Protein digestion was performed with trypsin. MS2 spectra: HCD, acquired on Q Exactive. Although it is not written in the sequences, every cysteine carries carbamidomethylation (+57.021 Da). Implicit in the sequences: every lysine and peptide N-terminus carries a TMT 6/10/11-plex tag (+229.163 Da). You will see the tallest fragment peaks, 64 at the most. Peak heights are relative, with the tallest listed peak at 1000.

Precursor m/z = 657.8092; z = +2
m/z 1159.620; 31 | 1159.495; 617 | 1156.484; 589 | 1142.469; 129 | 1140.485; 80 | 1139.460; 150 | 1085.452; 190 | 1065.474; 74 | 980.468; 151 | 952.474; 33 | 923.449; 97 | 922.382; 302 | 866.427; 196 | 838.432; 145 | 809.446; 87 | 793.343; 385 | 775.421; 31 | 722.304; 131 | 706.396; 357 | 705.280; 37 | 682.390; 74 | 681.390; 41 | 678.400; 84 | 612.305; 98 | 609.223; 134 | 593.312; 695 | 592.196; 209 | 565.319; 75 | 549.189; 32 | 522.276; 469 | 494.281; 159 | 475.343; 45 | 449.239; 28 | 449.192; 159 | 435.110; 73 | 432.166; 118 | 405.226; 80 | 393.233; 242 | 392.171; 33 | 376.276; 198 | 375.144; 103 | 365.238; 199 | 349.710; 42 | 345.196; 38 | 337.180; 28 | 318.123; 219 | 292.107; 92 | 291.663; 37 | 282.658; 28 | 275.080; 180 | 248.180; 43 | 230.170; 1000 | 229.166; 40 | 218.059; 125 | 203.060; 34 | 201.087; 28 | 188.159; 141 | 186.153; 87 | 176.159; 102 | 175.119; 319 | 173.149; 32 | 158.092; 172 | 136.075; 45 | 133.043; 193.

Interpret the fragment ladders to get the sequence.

Precursor m/z 657.8092, charge 2+, neutral mass 1313.604 Da.

For the y series, read from the C-terminus and start from water plus a proton (19.018):
y1 175.119: +156.101 = R
y3 392.171: +217.052 = perhaps C(+57.02) + G (order unknown)
y4 449.192: +57.021 = G
y5 609.223: +160.031 = C(+57.02)
y6 722.304: +113.081 = L/I
y7 793.343: +71.039 = A
y8 922.382: +129.039 = E
The gap from the last y ion to the whole peptide (MH+) is 392.23, which corresponds to Y with the terminal +229.16

b series, read from the N-terminus, beginning at a proton (1.007):
b1 393.233: +392.226 = Y with the terminal +229.16
b2 522.276: +129.043 = E
b3 593.312: +71.036 = A
b4 706.396: +113.084 = L/I
b5 866.427: +160.031 = C(+57.02)
b6 923.449: +57.022 = G
b7 980.468: +57.019 = G
MH+ - H2O - last b ion: 316.13 = perhaps C(+57.02) + R (order unknown)

Joining the ladders at b 980.468 and y 175.119: 160.03 = C(+57.02)

The peptide that matches is YEALCGGCR, with a calculated mass of 1313.606 Da. The steps do not tell L from I, so the letters chosen there are not shown by the ladders.

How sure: near certain, 99%
Ion assignments: y1 175.119, y3 392.171, y4 449.192, y5 609.223, y6 722.304, y7 793.343, y8 922.382, b1 393.233, b2 522.276, b3 593.312, b4 706.396, b5 866.427, b6 923.449, b7 980.468, y1-NH3 158.092, y2-NH3 318.123, y3-NH3 375.144, y4-NH3 432.166, y5-NH3 592.196, y6-NH3 705.280, a1 365.238, a2 494.281, a3 565.319, a4 678.400, a5 838.432, a7 952.474, internal-EA 201.087, internal-CG 218.059, internal-CGG 275.080, internal-CGGC 435.110, imm. C(cam) 133.043, imm. Y 136.075, intact tag 230.170